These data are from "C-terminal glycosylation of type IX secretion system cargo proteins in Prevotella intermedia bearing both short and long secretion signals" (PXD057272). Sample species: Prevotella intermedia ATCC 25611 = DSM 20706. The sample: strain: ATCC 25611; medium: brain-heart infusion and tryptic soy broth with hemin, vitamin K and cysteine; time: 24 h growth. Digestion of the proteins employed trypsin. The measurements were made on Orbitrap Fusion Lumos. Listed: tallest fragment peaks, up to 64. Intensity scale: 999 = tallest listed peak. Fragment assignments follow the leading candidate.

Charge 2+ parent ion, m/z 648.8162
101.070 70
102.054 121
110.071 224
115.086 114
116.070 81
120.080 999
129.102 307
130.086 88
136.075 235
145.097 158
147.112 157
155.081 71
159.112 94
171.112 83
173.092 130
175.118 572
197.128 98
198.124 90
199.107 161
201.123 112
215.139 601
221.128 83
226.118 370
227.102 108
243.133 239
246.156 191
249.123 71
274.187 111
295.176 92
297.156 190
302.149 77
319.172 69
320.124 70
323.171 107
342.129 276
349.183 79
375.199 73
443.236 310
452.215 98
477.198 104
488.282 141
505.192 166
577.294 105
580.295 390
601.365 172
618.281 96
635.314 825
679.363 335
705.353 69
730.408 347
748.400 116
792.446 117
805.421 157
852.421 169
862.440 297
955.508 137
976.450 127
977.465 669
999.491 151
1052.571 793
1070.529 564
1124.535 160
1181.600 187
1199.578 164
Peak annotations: {"175.118": "y1", "443.236": "y4", "580.295": "y5", "679.363": "y6", "792.446": "y7", "955.508": "y8", "1070.529": "y9", "1199.578": "y10", "227.102": "b2", "342.129": "b3", "505.192": "b4", "618.281": "b5", "199.107": "a2", "477.198": "a4", "102.054": "imm E", "110.071": "imm H", "136.075": "imm Y"}
First choice: PEDYIVHGPNR (high)
Mods: none
Theoretical neutral mass: 1295.6258 Da
Explained intensity: 30%
Bond coverage: 8 of 10
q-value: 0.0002
Protein match: Cell shape-determining protein MreB (mreB, A0A0S3ULS5)
Residues: 239-249
Species: Prevotella intermedia
Specificity: one end was not made by the enzyme